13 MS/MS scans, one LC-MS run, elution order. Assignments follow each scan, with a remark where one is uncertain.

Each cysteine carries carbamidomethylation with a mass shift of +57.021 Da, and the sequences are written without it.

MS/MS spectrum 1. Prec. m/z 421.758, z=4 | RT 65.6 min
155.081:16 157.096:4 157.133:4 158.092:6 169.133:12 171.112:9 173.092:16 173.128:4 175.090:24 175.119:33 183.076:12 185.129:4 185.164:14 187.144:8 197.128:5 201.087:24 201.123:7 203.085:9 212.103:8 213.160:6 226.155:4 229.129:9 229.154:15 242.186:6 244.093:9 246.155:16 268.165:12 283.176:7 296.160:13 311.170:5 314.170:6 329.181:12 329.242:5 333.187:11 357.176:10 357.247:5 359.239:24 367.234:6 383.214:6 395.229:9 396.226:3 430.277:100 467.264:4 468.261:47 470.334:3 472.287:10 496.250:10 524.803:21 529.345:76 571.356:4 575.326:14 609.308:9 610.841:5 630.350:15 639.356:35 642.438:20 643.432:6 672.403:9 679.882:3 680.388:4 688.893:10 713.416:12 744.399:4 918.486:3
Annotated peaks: 158.092 -> y1-NH3 | 175.119 -> y1 | 185.164 -> a2 | 213.160 -> b2 | 359.239 -> y3 | 395.229 -> b4-H2O | 529.345 -> y5
Peptide call: VIEAGLAGLIFAGIALR
How sure: very low, 30%
Measured neutral mass: 1683.003 Da
Probable second peptide in the scan: VGGPVGATLGIRPEHAR, charge 4, m/z 422.49; its peaks: 157.096 -> b2 | 246.155 -> y2 | 311.170 -> b4 | 383.214 -> y3 | 467.264 -> b6 | 609.308 -> y5

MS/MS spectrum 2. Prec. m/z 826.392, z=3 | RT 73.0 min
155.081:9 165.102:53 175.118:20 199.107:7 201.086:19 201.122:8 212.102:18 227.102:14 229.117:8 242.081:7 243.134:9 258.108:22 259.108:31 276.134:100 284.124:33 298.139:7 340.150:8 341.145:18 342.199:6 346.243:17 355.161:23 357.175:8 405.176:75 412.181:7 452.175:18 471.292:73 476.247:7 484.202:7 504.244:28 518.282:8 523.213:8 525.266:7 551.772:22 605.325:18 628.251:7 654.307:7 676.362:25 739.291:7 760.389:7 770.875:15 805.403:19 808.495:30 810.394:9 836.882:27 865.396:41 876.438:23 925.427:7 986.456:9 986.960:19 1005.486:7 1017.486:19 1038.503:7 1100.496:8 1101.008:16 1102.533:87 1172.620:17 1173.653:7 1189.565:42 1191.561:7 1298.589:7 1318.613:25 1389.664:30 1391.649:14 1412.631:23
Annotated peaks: -
Peptide call: unknown
Measured neutral mass: 2476.154 Da

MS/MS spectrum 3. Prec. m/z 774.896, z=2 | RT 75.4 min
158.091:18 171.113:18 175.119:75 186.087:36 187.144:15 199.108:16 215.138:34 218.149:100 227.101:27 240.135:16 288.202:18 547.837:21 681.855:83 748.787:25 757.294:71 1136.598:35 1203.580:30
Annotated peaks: -
Peptide call: unidentified
Measured neutral mass: 1547.777 Da

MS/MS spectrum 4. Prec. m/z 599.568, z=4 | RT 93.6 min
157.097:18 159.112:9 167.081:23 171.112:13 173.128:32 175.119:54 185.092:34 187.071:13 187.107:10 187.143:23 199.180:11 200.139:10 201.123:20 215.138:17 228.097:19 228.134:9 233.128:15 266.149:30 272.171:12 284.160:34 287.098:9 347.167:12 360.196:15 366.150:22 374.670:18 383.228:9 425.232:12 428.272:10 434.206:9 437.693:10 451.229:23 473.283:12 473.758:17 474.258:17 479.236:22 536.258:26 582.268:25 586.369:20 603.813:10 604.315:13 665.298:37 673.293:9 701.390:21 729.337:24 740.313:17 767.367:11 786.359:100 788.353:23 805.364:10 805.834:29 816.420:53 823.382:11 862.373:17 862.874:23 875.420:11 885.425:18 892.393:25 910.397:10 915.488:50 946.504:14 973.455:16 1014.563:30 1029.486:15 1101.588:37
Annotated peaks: -
Peptide call: unidentified
Measured neutral mass: 2394.243 Da
Some peaks fit a peptide that may have been co-isolated: HGGNLGETGSVGFMFER, charge 3, m/z 598.94; its peaks: 175.119 -> y1 | 366.150 -> b4 | 451.229 -> y3 | 479.236 -> b5 | 536.258 -> b6 | 582.268 -> y4 | 665.298 -> b7 | 729.337 -> y5 | 786.359 -> y6 | 885.425 -> y7 | 910.397 -> b10 | 1029.486 -> y9

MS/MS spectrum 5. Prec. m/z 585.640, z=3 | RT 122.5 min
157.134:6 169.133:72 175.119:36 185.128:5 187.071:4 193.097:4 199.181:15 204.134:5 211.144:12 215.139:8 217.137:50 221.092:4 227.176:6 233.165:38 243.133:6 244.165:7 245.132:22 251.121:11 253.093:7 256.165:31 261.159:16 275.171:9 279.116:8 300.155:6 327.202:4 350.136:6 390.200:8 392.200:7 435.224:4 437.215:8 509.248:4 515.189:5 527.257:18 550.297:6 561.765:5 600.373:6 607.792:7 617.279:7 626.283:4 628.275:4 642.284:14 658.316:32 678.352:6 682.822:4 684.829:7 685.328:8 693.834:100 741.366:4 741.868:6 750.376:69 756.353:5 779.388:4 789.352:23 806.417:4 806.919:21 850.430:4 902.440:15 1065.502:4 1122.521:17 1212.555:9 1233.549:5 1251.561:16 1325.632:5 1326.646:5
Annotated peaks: -
Peptide call: no reliable match
Measured neutral mass: 1753.898 Da
Some peaks fit a peptide that may have been co-isolated: LMFLEGYLFDHDAGK, charge 3, m/z 585.95; its peaks: 204.134 -> y2 | 245.132 -> b2 | 275.171 -> y3 | 390.200 -> y4 | 392.200 -> b3 | 527.257 -> y5 | 642.284 -> y6 | 789.352 -> y7 | 902.440 -> y8 | 1065.502 -> y9 | 1122.521 -> y10 | 1251.561 -> y11

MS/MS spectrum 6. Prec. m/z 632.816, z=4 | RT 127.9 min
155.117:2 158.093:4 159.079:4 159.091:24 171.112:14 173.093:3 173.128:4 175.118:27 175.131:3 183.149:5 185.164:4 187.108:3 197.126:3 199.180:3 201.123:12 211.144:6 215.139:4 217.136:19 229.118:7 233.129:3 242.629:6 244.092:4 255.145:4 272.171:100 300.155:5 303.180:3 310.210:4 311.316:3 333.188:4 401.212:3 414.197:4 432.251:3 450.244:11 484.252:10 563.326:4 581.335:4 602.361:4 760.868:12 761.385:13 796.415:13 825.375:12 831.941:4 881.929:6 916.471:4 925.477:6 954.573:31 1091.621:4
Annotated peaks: -
Peptide call: no peptide assigned
Measured neutral mass: 2527.235 Da

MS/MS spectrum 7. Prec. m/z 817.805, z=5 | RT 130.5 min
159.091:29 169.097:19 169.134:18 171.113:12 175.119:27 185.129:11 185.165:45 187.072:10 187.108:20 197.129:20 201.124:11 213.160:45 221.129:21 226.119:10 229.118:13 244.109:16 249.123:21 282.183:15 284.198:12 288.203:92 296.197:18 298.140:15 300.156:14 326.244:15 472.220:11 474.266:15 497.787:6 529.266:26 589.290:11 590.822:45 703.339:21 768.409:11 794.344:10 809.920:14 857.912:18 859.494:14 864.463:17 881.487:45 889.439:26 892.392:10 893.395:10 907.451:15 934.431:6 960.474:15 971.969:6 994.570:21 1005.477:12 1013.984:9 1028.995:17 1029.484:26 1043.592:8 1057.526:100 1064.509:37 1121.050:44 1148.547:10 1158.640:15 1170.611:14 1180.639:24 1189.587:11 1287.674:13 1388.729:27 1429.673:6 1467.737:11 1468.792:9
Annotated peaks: -
Peptide call: not identified
Measured neutral mass: 4083.989 Da

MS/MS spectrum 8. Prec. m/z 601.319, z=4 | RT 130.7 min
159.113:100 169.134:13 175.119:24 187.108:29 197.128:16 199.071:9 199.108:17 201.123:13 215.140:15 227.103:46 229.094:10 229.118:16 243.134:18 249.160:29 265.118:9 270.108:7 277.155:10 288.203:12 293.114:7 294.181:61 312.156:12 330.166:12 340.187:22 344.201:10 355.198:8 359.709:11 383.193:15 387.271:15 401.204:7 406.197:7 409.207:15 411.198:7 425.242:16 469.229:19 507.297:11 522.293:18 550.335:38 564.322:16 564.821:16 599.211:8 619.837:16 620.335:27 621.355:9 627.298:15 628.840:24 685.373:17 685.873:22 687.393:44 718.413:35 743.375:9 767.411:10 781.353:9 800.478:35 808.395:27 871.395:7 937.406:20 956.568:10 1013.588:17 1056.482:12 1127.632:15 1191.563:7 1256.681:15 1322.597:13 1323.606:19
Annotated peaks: 175.119 -> y1 | 201.123 -> a2 | 229.094 -> int. NGG | 229.118 -> b2 | 288.203 -> y2 | 312.156 -> b3-H2O | 330.166 -> b3 | 340.187 -> int. PEI | 344.201 -> y5++ | 383.193 -> b4-H2O | 387.271 -> y3 | 401.204 -> b4 | 406.197 -> int. IEY | 469.229 -> int. PEIE | 507.297 -> y9++ | 550.335 -> y4 | 564.322 -> y10++ | 564.821 -> y10++ M+1 | 619.837 -> y11-H2O++ | 620.335 -> y11-H2O++ M+1 | 627.298 -> b6 | 628.840 -> y11++ | 687.393 -> y5 | 800.478 -> y6 | 956.568 -> y8 | 1013.588 -> y9 | 1127.632 -> y10 | 1256.681 -> y11
Peptide call: IDTAPEIEYIENGGVLHYVLR selected as M+1
How sure: fairly high, 90%
Formula: C109H169N27O34
Measured neutral mass: 2401.247 Da (M+1 peak)

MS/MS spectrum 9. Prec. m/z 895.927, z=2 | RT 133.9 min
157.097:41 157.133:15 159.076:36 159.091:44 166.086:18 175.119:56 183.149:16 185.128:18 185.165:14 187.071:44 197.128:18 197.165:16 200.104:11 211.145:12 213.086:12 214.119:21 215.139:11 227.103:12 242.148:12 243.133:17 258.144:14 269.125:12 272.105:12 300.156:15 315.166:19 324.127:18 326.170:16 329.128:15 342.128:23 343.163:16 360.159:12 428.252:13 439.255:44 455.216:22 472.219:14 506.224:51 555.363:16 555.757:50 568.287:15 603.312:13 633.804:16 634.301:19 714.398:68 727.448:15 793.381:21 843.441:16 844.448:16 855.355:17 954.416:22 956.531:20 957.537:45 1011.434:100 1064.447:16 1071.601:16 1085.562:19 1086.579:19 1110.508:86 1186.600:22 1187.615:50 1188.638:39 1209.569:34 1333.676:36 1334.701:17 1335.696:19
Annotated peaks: -
Peptide call: unassigned
Measured neutral mass: 1789.839 Da
Some peaks fit a peptide that may have been co-isolated: GVGELFTELEPEDLLK, charge 2, m/z 894.97; its peaks: 157.097 -> b2 | 214.119 -> b3 | 343.163 -> b4 | 603.312 -> b6 | 714.398 -> y6 | 843.441 -> y7 | 956.531 -> y8

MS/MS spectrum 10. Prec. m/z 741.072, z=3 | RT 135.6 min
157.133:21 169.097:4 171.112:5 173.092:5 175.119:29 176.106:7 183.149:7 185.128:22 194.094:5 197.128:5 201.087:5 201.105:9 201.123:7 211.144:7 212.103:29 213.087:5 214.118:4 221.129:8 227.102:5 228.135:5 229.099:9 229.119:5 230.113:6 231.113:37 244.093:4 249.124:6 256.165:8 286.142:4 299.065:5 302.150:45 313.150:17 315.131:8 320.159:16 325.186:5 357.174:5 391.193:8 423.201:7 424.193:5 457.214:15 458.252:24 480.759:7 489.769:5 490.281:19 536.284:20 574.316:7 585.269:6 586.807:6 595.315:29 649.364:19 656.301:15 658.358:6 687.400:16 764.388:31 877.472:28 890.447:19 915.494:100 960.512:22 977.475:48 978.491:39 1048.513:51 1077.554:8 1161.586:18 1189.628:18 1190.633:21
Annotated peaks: -
Peptide call: unassigned
Measured neutral mass: 2220.194 Da

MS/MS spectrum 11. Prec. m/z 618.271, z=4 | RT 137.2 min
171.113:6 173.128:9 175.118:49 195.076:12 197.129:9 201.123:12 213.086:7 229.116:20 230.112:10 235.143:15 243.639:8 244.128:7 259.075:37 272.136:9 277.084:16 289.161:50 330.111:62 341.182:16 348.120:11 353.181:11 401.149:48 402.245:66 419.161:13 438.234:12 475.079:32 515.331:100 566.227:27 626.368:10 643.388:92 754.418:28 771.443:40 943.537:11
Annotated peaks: -
Peptide call: no confident match
Measured neutral mass: 2469.055 Da

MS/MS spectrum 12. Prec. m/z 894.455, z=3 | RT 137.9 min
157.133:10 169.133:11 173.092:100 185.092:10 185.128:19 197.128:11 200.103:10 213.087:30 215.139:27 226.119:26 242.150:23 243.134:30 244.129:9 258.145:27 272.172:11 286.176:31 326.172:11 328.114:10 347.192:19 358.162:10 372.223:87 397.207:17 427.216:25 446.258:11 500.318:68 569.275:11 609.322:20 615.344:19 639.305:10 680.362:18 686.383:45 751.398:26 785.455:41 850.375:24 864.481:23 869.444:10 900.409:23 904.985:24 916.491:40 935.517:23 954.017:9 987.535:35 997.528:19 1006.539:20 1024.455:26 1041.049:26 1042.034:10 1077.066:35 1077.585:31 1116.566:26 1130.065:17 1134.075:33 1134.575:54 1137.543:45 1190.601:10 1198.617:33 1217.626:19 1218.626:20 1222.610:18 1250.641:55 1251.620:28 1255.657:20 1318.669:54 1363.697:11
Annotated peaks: -
Peptide call: no peptide assigned
Measured neutral mass: 2680.343 Da

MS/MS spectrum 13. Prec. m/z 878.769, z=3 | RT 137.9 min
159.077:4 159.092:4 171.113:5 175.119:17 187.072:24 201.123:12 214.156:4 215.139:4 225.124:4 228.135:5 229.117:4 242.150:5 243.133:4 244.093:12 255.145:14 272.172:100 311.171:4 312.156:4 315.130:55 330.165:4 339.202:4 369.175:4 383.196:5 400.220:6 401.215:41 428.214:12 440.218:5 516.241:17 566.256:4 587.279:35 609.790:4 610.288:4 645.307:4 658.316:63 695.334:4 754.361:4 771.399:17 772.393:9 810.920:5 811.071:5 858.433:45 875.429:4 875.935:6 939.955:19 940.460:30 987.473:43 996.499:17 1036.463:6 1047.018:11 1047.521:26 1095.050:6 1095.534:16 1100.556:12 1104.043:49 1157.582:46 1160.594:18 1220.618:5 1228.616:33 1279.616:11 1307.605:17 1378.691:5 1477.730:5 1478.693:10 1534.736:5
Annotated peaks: -
Peptide call: no confident match
Measured neutral mass: 2633.285 Da

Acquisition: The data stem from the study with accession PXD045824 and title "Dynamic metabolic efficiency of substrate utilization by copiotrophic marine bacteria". Species listed for the study: Alteromonas macleodii and Ruegeria pomeroyi DSS-3. Sample details: strain: DSS-3; material: cells; medium: acetate. Proteins were cut into peptides with trypsin. Recorded on Orbitrap Fusion.